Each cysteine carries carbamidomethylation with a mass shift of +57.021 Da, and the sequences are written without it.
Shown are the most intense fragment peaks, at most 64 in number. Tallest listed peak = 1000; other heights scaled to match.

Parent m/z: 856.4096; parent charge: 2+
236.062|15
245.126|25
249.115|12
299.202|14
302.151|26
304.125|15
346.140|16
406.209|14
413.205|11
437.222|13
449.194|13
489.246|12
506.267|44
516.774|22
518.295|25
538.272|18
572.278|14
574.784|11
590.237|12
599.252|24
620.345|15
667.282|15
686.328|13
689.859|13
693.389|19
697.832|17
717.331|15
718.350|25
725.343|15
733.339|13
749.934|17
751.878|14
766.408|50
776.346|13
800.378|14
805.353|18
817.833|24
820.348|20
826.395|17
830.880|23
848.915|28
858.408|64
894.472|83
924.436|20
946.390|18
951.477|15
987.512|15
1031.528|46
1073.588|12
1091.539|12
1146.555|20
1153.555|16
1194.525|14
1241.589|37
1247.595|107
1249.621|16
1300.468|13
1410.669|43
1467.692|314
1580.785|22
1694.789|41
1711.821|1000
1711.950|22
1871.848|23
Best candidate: MLGYTDHQFTELTR
Match probability: 0.99
Lower-ranked matches: -
Modified residues: none | Formula: C75H114N20O24S | Share of listed intensity explained: 65% | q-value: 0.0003 | Species: Homo sapiens | Observed mass: 1710.805 Da | Specificity: one end was not made by the enzyme | Order taken from the database: F9-T10, E11-R14
Annotated peaks:
ion	m/z
prec	1711.821
y12	1467.692
y10	1247.595
y7	894.472
y6	766.408
y8	1031.528
y11	1410.669
b3	302.151
y4	518.295
y13	1580.785
y9	1146.555
y12-H2O 2+	725.343
b10	1194.525

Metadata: Species of origin: Homo sapiens. The peptides come from proteins digested with trypsin. Tandem mass spectra were obtained on timsTOF Pro. The software merged each recognised isotope cluster into one peak at charge 1.